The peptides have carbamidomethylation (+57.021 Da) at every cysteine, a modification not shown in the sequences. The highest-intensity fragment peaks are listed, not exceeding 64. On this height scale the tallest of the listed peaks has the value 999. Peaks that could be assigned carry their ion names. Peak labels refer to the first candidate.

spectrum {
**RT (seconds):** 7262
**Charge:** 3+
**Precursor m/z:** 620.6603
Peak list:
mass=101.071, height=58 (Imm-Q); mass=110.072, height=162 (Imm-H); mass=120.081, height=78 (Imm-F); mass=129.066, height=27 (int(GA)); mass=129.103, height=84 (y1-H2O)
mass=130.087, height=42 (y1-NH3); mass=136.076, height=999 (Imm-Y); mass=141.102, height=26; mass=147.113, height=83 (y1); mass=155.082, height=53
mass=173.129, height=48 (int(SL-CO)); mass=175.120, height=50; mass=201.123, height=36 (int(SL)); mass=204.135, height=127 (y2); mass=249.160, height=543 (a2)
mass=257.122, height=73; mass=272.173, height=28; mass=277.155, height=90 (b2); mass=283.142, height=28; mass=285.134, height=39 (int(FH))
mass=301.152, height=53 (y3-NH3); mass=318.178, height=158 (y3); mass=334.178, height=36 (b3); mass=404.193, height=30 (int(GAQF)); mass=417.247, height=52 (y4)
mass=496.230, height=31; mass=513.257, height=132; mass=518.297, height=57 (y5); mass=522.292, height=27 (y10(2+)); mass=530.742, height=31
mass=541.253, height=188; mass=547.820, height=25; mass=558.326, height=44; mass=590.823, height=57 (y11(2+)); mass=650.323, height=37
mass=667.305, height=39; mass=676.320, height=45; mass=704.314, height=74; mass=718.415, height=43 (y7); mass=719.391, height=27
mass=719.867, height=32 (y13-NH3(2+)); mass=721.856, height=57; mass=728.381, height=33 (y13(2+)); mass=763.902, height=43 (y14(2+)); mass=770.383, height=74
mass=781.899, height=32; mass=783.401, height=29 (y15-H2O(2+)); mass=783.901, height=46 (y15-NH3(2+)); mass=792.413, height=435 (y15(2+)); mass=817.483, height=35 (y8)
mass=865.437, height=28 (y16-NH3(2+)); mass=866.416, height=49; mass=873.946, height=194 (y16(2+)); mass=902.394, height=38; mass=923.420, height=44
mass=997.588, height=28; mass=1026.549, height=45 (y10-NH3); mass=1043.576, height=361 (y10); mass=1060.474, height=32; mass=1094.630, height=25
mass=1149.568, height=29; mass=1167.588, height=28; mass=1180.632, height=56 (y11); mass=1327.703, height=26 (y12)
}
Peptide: LYGAQFHPEVSLTVNGK
Posterior probability: 99%
Could also be: none found
Modified residues: none | Formula: C85H130N22O25 | Mass error: +0.7 ppm | Observed mass: 1858.959 Da

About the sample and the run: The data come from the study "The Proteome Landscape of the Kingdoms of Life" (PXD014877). The sample: organism: Gallus gallus; fraction: high-pH fraction 7. The digesting enzyme was trypsin. Run on Q Exactive, fragmented with HCD.